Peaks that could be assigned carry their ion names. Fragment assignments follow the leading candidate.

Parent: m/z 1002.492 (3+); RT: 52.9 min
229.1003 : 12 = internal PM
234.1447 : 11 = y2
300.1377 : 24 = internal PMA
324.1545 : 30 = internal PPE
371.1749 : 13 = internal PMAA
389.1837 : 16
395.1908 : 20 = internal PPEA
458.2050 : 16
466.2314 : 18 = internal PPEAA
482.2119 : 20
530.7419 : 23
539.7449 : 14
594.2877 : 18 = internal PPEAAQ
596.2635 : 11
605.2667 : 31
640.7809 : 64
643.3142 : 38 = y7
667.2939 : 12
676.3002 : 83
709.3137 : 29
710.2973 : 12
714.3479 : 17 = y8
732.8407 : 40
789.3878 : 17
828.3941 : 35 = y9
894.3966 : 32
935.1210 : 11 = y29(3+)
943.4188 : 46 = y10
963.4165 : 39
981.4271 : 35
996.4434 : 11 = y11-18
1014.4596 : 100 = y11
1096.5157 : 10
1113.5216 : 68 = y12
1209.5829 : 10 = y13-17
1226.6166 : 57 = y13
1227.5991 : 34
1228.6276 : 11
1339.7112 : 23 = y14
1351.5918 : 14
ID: TTPPEAAQN(deam)GQSPMAALILVADNAGGSHASK
Probability correct: 0.65
Close rivals: TTPPEAAQ(deam)NGQSPMAALILVADNAGGSHASK (0.10); TTPPEAAQNGQ(deam)SPMAALILVADNAGGSHASK (0.10)
Too few site-determining ions to place the modification firmly.
Source protein: Interferon regulatory factor 2-binding protein 2 (IRF2BP2, Q7Z5L9); Protein positions: 412-442; Species: Homo sapiens

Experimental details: This one is from Homo sapiens. Protease for the digest: trypsin. These are HCD spectra.